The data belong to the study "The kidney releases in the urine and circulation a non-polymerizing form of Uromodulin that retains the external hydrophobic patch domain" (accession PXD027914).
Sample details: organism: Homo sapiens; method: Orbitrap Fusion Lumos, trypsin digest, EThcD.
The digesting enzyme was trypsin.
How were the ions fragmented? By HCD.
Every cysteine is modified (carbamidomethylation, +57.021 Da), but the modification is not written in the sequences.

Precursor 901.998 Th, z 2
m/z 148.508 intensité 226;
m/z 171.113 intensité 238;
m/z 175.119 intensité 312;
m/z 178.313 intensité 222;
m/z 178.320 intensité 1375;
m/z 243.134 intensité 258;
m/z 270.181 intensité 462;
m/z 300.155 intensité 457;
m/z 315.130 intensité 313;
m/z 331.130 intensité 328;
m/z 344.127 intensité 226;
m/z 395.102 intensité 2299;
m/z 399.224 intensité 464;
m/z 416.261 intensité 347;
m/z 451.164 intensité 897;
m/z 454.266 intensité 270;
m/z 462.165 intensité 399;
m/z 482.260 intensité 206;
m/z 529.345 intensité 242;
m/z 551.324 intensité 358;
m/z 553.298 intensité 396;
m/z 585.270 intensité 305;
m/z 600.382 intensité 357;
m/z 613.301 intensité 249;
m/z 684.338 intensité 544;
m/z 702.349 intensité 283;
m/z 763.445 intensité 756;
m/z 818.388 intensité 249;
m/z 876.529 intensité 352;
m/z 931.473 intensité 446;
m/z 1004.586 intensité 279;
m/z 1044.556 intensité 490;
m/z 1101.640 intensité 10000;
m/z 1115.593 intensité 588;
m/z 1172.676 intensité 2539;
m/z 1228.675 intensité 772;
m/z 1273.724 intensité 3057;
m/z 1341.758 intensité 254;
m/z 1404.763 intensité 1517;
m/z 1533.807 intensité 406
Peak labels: y1 = 175.119; y3 = 416.261; y4 = 529.345; y5 = 600.382; y6 = 763.445; y7 = 876.529; y8 = 1004.586; y9 = 1101.640; y9^2 = 551.324; y10 = 1172.676; y11 = 1273.724; y12 = 1404.763; y13 = 1533.807; b3 = 270.181; b4 = 399.224; b7 = 702.349; b6-H2O = 613.301; b7-H2O = 684.338; int. GL = 171.113; int. LE = 243.134; int. GLE = 300.155
Possible sequences:
1) VGLEMTAPQIYALLQR (99%)
PTMs: none; Formula: C81H135N21O23S; Explained intensity: 70%; Bond coverage: 12 of 15; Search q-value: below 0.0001; Neutral mass: 1801.981 Da
Further peaks fit a co-eluting peptide: DQAM(ox)ILALLEENDLAK, charge 2, m/z 901.97; its peaks: b3 = 315.130; b4 = 462.165; y7 = 818.388; y8 = 931.473; y9 = 1044.556; y10 = 1115.593; y11 = 1228.675; y12 = 1341.758